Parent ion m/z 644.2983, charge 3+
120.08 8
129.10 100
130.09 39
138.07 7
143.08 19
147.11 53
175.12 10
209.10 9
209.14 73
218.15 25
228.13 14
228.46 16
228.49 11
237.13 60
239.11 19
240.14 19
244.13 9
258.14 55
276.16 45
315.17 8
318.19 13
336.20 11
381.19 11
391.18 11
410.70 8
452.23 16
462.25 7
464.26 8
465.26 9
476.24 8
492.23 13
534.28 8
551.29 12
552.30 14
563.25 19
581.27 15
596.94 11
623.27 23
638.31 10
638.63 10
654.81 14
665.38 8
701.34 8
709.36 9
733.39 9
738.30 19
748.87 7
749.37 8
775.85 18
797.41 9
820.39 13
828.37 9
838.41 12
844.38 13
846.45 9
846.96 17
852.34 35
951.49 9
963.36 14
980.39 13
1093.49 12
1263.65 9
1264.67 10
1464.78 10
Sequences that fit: {"AATHAEKELQNDMTDEK": 0.99}
Modified residues: none
Calculated monoisotopic mass: 1929.8738 Da
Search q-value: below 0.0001
Peak labels: 129.10 y1-H2O | 130.09 y1-NH3 | 143.08 b2 | 147.11 y1 | 209.10 HA internal | 239.11 TH internal | 244.13 b3 | 258.14 y2-H2O | 276.16 y2 | 381.19 b4 | 391.18 y3 | 410.70 b8-H2O^2+ | 452.23 b5 | 476.24 b9^2+ | 492.23 y4 | 563.25 b6-H2O | 581.27 b6 | 596.94 y15^3+ | 623.27 y5 | 638.63 parent-NH3^3+ | 654.81 b12^2+ | 709.36 b7 | 738.30 y6 | 775.85 y13^2+ | 820.39 b8-H2O | 828.37 b15^2+ | 838.41 b8 | 844.38 y14^2+ | 852.34 y7 | 951.49 b9 | 963.36 y8-NH3 | 980.39 y8 | 1093.49 y9

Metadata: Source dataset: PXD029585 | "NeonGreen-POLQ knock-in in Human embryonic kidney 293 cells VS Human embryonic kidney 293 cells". The sample is from Homo sapiens. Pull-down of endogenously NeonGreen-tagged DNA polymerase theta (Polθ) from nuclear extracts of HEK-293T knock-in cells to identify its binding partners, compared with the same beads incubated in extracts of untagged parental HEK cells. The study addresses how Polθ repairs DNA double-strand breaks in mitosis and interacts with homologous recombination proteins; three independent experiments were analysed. Conditions of this sample: strain: HEK-293T; material: nuclear extract; extract: mNeonGreen-Trap immunoprecipitation. Proteins were digested with trypsin. Fragmentation: HCD; instrument: Orbitrap Exploris 480.